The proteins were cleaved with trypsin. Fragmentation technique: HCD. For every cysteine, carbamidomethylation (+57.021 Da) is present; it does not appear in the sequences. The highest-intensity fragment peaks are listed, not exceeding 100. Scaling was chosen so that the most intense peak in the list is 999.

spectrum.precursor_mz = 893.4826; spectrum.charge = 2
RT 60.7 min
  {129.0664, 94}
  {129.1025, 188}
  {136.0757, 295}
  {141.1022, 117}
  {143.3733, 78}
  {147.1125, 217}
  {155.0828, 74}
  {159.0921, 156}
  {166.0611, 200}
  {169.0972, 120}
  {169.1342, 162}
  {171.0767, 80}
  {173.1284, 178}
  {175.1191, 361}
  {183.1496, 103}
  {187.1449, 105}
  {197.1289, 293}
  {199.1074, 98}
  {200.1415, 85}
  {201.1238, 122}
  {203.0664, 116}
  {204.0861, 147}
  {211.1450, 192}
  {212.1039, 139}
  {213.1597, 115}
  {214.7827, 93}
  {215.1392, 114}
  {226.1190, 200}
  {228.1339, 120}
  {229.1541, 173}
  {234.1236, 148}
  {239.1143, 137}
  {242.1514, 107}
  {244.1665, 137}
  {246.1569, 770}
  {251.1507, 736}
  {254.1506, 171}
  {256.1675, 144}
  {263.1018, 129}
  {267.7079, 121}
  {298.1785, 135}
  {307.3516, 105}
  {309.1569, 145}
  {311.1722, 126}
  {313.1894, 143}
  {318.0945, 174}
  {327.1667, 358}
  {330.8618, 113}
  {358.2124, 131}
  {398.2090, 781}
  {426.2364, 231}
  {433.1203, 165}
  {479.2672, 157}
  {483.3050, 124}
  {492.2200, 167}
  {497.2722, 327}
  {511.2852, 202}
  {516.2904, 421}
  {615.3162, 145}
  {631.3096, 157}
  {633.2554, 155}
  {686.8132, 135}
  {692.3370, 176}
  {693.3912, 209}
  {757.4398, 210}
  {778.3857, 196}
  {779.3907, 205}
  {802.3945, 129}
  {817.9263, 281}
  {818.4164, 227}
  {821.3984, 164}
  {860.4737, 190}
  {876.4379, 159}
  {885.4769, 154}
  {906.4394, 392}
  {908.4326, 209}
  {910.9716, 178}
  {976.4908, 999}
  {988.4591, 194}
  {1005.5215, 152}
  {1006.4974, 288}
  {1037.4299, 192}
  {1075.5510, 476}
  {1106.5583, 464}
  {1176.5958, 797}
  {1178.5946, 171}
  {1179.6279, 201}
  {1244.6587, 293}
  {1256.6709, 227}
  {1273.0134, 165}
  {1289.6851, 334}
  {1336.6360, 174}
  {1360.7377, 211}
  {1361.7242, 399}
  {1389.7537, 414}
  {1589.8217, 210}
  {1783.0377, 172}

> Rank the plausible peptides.
VPTQALTVGVQTVMDAR
Confidence in the match: secure, 99%
Close rivals: nothing close

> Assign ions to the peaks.
169.13 a2
175.12 y1
197.13 b2
246.16 y2
256.17 int VGV
298.18 b3
309.16 int PTQ-H2O
313.19 int QAL
327.17 int PTQ
426.24 b4
479.27 b5-H2O
492.22 y4
497.27 b5
511.29 int PTQAL
692.34 y6
693.39 b7-H2O
802.39 y7-H2O
976.49 y9
1075.55 y10
1176.60 y11
1289.69 y12
1360.74 y13
1589.82 y15

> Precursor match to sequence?
Taking 893.4800 as the calculated m/z, the error equals +2.9 ppm.